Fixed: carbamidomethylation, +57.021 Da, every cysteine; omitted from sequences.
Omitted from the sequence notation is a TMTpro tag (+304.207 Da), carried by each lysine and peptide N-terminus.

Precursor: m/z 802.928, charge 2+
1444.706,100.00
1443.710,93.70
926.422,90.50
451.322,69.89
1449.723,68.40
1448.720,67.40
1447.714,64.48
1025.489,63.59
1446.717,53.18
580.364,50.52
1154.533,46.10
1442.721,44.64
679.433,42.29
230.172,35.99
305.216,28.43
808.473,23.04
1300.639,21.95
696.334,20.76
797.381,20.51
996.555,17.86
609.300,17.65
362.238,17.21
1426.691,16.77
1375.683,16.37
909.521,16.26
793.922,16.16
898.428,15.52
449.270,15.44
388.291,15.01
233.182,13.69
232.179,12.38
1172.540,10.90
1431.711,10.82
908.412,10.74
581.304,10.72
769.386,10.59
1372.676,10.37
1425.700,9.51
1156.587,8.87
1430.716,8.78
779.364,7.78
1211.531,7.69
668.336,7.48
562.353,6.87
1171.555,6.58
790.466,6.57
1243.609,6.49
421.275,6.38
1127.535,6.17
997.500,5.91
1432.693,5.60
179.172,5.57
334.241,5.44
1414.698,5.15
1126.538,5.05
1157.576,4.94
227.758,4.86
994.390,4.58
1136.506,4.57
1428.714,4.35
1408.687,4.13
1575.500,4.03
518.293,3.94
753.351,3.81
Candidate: GSCSTEVEK (0.99)
Protein: V-type proton ATPase subunit G 1 (ATP6V1G1, O75348)
Position in protein: 67-75
Species: Homo sapiens
Observed mass: 1603.841 Da
Residues the ladder does not order: none
Peaks accounted for: 305.216 = whole tag, 334.241 = a1, 362.238 = b1, 421.275 = a2, 449.270 = b2, 451.322 = y1, 562.353 = y2-H2O, 580.364 = y2, 581.304 = a3, 609.300 = b3, 668.336 = a4, 679.433 = y3, 696.334 = b4, 769.386 = a5, 779.364 = b5-H2O, 790.466 = y4-H2O, 793.922 = prec-H2O²⁺, 797.381 = b5, 808.473 = y4, 898.428 = a6, 908.412 = b6-H2O, 909.521 = y5, 926.422 = b6, 996.555 = y6, 997.500 = a7, 1025.489 = b7, 1126.538 = a8, 1127.535 = a8 isotope, 1154.533 = b8, 1156.587 = y7, 1243.609 = y8

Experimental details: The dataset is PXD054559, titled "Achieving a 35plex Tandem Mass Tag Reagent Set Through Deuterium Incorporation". Species: Homo sapiens. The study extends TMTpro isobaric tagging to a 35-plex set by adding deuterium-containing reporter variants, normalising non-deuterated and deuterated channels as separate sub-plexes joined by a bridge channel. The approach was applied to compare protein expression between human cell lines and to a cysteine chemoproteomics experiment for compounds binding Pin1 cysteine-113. Sample details: material: cells. Cleavage enzyme: trypsin. Tandem mass spectra were obtained by HCD.